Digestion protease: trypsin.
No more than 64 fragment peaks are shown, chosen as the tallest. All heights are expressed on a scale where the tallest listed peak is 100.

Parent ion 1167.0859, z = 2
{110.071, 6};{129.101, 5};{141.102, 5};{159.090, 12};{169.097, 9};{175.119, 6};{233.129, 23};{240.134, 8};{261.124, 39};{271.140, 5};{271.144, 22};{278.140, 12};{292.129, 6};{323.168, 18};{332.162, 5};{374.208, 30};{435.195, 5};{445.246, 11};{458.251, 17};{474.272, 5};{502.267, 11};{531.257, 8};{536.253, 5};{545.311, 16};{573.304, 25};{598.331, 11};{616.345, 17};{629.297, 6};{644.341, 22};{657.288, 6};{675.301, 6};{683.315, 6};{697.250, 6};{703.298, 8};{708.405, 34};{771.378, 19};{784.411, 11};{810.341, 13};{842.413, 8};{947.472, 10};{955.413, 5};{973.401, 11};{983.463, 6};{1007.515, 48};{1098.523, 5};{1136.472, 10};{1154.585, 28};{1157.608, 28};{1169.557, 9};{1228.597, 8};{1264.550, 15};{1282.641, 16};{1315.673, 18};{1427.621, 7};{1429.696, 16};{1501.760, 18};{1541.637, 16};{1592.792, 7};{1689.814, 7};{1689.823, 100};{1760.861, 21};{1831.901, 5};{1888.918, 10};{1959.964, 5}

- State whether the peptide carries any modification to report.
  None.

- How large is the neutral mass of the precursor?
  2332.157 Da, which is the difference m/z − 1.00728 multiplied by 2.

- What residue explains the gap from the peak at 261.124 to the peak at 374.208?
  The peaks are 113.084 apart, matching leucine or isoleucine (L/I) with residue mass 113.084.

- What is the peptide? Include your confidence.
  1. PYLAGAAPYFQFPSDYGISLR | firm, 99%

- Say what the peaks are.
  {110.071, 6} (n/a);{129.101, 5} (n/a);{141.102, 5} (int AP-CO);{159.090, 12} (n/a);{169.097, 9} (int AP);{175.119, 6} (y1);{233.129, 23} (a2);{240.134, 8} (int AAP);{261.124, 39} (b2);{271.140, 5} (int AGAA);{271.144, 22} (n/a);{278.140, 12} (n/a);{292.129, 6} (n/a);{323.168, 18} (n/a);{332.162, 5} (int APY);{374.208, 30} (b3);{435.195, 5} (n/a);{445.246, 11} (b4);{458.251, 17} (n/a);{474.272, 5} (a5);{502.267, 11} (b5);{531.257, 8} (n/a);{536.253, 5} (int PYFQ);{545.311, 16} (a6);{573.304, 25} (b6);{598.331, 11} (n/a);{616.345, 17} (a7);{629.297, 6} (n/a);{644.341, 22} (b7);{657.288, 6} (n/a);{675.301, 6} (n/a);{683.315, 6} (int PYFQF);{697.250, 6} (n/a);{703.298, 8} (n/a);{708.405, 34} (y6);{771.378, 19} (n/a);{784.411, 11} (n/a);{810.341, 13} (n/a);{842.413, 8} (n/a);{947.472, 10} (n/a);{955.413, 5} (n/a);{973.401, 11} (n/a);{983.463, 6} (n/a);{1007.515, 48} (y9);{1098.523, 5} (n/a);{1136.472, 10} (n/a);{1154.585, 28} (y10);{1157.608, 28} (n/a);{1169.557, 9} (n/a);{1228.597, 8} (n/a);{1264.550, 15} (n/a);{1282.641, 16} (y11);{1315.673, 18} (n/a);{1427.621, 7} (n/a);{1429.696, 16} (n/a);{1501.760, 18} (n/a);{1541.637, 16} (n/a);{1592.792, 7} (n/a);{1689.814, 7} (n/a);{1689.823, 100} (y14);{1760.861, 21} (y15);{1831.901, 5} (y16);{1888.918, 10} (y17);{1959.964, 5} (y18)